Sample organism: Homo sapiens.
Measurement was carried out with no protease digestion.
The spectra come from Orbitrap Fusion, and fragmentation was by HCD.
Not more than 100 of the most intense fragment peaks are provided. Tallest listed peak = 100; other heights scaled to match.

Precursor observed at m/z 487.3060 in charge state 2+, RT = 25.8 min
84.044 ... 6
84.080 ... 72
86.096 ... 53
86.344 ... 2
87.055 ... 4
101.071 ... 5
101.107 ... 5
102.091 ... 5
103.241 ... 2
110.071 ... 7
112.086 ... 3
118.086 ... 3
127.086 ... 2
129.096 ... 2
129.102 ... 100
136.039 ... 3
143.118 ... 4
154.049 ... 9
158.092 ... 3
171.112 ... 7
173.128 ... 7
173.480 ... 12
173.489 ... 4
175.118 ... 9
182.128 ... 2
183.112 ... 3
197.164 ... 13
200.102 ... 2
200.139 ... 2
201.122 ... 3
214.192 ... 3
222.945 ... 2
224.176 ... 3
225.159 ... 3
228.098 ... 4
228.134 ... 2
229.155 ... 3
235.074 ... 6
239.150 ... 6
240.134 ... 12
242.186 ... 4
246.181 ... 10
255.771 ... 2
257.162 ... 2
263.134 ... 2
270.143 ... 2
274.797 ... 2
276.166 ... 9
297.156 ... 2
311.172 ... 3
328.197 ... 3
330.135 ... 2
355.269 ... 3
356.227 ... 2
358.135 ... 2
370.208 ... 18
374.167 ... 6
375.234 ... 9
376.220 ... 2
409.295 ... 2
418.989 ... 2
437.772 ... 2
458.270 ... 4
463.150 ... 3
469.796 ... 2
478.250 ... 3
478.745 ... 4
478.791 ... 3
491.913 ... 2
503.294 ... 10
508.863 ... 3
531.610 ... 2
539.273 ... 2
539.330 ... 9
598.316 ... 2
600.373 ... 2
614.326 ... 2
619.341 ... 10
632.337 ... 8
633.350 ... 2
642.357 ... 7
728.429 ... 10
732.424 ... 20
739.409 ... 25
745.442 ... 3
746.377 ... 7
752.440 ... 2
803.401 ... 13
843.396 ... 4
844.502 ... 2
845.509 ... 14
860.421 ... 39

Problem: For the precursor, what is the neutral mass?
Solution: Take the m/z, subtract 1.00728, multiply what remains by 2, and you get 972.597 Da.

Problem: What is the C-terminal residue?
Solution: Valine, written V.

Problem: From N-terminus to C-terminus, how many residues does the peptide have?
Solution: Residue count: 9.

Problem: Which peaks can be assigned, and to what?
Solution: {"y1 +V": 118.086, "y2 +K": 246.181, "y6": 619.341, "y7 +I": 732.424, "y8 +I": 845.509, "b2 +KI": 242.186, "b3 +I": 355.269, "b6 +SSA": 600.373, "b7 +Q": 728.429, "y2-NH3": 229.155, "y3-H2O": 356.227, "b2-H2O": 224.176, "b2-NH3": 225.159, "a1": 101.107, "a2": 214.192, "prec-NH3^2": 478.791, "internal-AQK": 328.197, "internal-SSAQ": 374.167, "imm(Q-NH3)": 84.044, "imm(K-NH3)": 84.080, "imm(L/I)": 86.096, "imm(Q)": 101.071}

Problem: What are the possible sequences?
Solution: KIISSAQKV - confident

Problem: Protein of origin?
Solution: Heat shock factor protein 2 (HSF2, Q03933), residues 128 to 136.